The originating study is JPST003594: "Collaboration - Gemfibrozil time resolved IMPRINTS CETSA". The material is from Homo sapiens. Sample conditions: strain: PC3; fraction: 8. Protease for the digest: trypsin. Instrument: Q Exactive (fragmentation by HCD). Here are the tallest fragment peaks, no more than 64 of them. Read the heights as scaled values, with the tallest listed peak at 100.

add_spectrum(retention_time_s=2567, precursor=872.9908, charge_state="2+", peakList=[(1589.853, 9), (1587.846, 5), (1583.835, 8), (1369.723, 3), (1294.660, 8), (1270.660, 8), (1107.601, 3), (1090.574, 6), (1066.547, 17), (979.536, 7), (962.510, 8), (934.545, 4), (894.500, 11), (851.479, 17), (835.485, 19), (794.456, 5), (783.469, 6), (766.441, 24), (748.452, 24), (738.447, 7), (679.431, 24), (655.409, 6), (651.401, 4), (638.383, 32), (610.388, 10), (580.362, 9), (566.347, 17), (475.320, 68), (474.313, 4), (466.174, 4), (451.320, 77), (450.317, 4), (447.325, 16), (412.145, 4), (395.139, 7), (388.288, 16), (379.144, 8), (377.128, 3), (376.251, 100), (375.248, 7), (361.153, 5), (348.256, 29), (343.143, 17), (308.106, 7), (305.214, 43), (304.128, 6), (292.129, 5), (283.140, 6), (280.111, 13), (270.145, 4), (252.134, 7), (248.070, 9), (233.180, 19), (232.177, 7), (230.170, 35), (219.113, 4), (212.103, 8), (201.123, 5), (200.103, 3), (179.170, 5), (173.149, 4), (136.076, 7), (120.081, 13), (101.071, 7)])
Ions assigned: y1 451.320, y2 566.347, y3 679.431, y4 794.456, y5 851.479, y6 979.536, y7 1107.601, y8 1270.660, y9 1369.723, b1 376.251, b2 475.320, b3 638.383, b4 766.441, b5 894.500, b7 1066.547, b9 1294.660, y6-NH3 962.510, y7-NH3 1090.574, a1 348.256, a2 447.325, a3 610.388, a4 738.447, internal-YQ 292.129, imm Q 101.071, imm Y 136.076, cleaved tag 305.214
Match: [+304.2071]-AVYQQGDLDK[+304.2071] (confidence 0.99)
Mods: a TMTpro tag on the N-terminus and a TMTpro tag on K10 | Explained intensity: 63% | Bond coverage: 9 of 9 | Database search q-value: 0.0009 | Source protein: Prolyl 4-hydroxylase subunit alpha-1 (P4HA1, P13674) | Location: 214-223 | Species: Homo sapiens | Stretches of unproven order: none